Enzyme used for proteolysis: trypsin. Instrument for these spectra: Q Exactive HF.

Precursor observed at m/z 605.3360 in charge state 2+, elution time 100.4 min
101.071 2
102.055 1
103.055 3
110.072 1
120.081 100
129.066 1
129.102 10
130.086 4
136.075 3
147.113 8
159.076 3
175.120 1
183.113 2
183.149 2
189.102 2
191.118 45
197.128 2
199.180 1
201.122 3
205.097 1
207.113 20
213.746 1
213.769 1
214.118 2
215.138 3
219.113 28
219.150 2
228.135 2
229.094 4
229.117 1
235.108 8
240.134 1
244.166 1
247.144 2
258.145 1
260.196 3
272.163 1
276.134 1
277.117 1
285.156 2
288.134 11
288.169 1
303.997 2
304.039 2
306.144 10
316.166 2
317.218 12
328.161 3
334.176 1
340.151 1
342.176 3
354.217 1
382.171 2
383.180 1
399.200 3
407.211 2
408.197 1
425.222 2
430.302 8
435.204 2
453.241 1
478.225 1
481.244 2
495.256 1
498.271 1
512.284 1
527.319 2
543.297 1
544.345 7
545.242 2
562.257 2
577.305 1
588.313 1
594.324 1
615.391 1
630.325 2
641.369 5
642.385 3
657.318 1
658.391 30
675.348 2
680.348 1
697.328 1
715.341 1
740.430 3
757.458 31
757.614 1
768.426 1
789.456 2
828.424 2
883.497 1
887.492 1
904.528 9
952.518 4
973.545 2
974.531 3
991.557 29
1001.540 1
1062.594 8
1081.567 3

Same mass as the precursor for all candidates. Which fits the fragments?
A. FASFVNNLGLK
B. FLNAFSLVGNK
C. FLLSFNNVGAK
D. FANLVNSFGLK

(A)
Match counts for b and y ions: 12 for A, 3 for B, 2 for C and 6 for D.

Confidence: secure, 99%
Assignments: immonium F = 120.081; y1-H2O = 129.102; y1-NH3 = 130.086; y1 = 147.113; int. AS = 159.076; a2 = 191.118; int. SF-CO = 207.113; int. VN = 214.118; b2 = 219.113; int. FV-CO = 219.150; int. NL = 228.135; int. NN = 229.094; int. SF = 235.108; int. FV = 247.144; y2 = 260.196; int. NLG = 285.156; b3-H2O = 288.134; b3 = 306.144; int. SFV-H2O = 316.166; y3 = 317.218; int. VNN = 328.161; int. SFV = 334.176; int. NNL = 342.176; int. NNLG = 399.200; y4 = 430.302; b4-H2O = 435.204; y5-NH3 = 527.319; y5 = 544.345; y6 = 658.391; y7-NH3 = 740.430; y7 = 757.458; y8-NH3 = 887.492; y8 = 904.528; y9-H2O = 973.545; y9-NH3 = 974.531; y9 = 991.557; y10 = 1062.594